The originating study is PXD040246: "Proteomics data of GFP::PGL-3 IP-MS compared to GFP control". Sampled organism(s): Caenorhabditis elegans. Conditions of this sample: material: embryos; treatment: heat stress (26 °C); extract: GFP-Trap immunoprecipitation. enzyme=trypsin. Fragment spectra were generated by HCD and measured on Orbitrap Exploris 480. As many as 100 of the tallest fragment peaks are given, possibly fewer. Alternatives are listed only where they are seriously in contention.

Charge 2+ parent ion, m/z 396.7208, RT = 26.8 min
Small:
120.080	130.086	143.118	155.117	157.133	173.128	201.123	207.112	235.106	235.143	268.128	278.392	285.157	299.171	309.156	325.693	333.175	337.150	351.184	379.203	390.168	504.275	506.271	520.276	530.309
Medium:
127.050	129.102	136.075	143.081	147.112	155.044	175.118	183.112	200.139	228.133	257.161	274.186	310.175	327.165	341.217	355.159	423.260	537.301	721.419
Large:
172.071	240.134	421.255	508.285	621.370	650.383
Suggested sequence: GNISFVR
Certainty: confident
Explained intensity: 58%
Cleavages seen: 5 of 6
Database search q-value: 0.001
Source protein: Pre-mRNA-splicing factor SYF1 (syf-1, P91175)
Position in protein: 792-798
Taxon: Caenorhabditis elegans
Observed mass: 791.427 Da
Fragment assignments:
508.29  y(4)
172.07  b(2)
421.26  y(3)
621.37  y(5)
175.12  y(1)
155.04  b(2)-NH3
228.13  int NI
257.16  a(3)
274.19  y(2)
355.16  b(4)-NH3
200.14  int NI-CO
183.11  int IS-H2O
201.12  int IS
285.16  b(3)
173.13  int IS-CO
235.11  int SF
120.08  imm F
207.11  int SF-CO
268.13  b(3)-NH3